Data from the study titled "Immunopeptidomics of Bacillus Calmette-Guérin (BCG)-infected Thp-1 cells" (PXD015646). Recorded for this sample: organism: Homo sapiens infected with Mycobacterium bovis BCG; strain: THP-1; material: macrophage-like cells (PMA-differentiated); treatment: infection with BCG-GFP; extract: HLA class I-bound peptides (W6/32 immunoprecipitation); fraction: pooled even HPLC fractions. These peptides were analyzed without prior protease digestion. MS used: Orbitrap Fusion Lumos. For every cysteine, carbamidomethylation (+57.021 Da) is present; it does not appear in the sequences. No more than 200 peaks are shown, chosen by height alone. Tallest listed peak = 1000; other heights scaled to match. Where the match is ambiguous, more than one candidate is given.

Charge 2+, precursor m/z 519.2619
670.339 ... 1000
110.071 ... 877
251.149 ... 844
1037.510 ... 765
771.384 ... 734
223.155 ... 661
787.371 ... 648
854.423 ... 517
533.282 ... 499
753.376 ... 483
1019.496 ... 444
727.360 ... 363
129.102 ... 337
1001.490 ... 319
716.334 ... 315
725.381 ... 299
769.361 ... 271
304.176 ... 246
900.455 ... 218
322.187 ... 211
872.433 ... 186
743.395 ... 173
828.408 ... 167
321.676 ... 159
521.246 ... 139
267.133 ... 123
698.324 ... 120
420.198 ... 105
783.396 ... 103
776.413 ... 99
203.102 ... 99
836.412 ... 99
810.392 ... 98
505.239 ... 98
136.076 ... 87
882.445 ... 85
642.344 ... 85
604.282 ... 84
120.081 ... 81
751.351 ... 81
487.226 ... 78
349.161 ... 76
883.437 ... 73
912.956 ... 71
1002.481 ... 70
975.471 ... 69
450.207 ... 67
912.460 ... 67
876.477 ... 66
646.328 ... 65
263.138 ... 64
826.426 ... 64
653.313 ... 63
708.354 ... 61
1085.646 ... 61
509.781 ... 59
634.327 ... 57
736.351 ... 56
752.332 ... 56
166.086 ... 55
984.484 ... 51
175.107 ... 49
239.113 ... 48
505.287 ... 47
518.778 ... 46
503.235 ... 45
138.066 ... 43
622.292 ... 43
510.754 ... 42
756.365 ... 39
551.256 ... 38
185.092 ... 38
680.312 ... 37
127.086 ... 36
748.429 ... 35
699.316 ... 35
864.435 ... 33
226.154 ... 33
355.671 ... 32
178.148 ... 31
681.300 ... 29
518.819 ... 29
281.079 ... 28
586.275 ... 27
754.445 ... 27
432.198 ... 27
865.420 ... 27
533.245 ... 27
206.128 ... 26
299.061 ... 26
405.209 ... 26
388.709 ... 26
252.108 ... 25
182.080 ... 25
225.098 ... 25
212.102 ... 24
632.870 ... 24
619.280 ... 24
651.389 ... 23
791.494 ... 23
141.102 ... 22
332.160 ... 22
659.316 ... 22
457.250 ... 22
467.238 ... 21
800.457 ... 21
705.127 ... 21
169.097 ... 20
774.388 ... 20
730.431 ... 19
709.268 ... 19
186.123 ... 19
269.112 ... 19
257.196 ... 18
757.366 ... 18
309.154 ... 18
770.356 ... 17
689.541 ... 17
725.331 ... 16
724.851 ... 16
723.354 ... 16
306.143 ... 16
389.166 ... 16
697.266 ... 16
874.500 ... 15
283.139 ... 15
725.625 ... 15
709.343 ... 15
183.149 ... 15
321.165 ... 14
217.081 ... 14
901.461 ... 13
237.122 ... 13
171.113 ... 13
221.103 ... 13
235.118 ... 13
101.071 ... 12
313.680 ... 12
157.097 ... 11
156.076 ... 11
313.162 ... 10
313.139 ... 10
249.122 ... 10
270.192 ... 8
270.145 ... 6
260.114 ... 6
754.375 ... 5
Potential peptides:
1. HLAPNHTTF - very high
Modifications: none
Calculated mass: 1036.5090 Da
Mass error: +0.2 ppm
Explained intensity: 65%
Precursor neutral mass: 1036.509 Da
Fragment assignments: {"110.071": "immonium H", "120.081": "immonium F", "141.102": "internal AP-CO", "166.086": "y1", "169.097": "internal AP", "175.107": "internal TT-CO", "185.092": "internal TT-H2O", "203.102": "internal TT", "212.102": "internal PN", "221.103": "internal HT-H2O", "223.155": "a2", "239.113": "internal HT", "249.122": "y2-H2O", "251.149": "b2", "252.108": "internal NH", "267.133": "y2", "283.139": "internal APN", "304.176": "b3-H2O", "322.187": "b3", "349.161": "internal PNH", "420.198": "internal APNH", "450.207": "internal PNHT", "487.226": "y4-H2O", "505.239": "y4", "505.287": "a5", "533.282": "b5", "551.256": "internal PNHTT", "619.280": "y5", "642.344": "a6", "653.313": "b6-NH3", "670.339": "b6", "698.324": "y6-H2O", "716.334": "y6", "743.395": "a7", "753.376": "b7-H2O", "754.375": "b7-H2O isotope", "769.361": "y7-H2O", "771.384": "b7", "787.371": "y7", "854.423": "b8-H2O", "872.433": "b8", "882.445": "y8-H2O", "883.437": "y8-NH3", "900.455": "y8", "901.461": "y8 isotope", "1037.510": "p"}